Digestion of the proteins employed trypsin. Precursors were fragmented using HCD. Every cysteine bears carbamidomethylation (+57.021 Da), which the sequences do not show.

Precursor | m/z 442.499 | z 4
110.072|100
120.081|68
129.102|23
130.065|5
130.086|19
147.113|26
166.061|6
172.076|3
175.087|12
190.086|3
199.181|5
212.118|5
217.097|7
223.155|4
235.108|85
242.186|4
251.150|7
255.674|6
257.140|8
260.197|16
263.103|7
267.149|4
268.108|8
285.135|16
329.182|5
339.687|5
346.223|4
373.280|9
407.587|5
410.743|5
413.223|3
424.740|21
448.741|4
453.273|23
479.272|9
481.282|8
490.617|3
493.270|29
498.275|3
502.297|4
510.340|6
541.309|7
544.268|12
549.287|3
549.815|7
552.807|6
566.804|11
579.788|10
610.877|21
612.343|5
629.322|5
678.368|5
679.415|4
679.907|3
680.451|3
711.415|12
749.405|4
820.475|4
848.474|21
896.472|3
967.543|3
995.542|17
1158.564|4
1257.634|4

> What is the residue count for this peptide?
15 residues in total.

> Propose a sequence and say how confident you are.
{"DFFHGLRVDAVHLLK": 0.99}

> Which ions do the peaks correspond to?
* 110.072 = immonium H
* 235.108 = a2
* 120.081 = immonium F
* 147.113 = y1
* 453.273 = y12+++
* 129.102 = y1-H2O
* 610.877 = y11++
* 130.086 = y1-NH3
* 285.135 = internal FH
* 260.197 = y2
* 544.268 = b9++
* 579.788 = b10++
* 373.280 = y3
* 257.140 = internal FH-CO
* 251.150 = internal HL
* 263.103 = b2
* 510.340 = y4
* 255.674 = y4++
* 629.322 = b11++
* 407.587 = y11+++
* 502.297 = y13+++
* 1257.634 = b11
* 223.155 = internal HL-CO
* 1158.564 = b10
* 242.186 = y2-H2O
* 680.451 = y6

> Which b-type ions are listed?
b2, b9, b10 and b11.

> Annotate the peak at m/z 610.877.
The peak at m/z 610.877 belongs to y11++, i.e. the last 11 residues (GLRVDAVHLLK), charge 2+.

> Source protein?
RNA-binding protein 12 (RBM12, Q9NTZ6), residues 322 to 336.

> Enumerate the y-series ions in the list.
y1, y2, y3, y4, y6, y11, y12 and y13.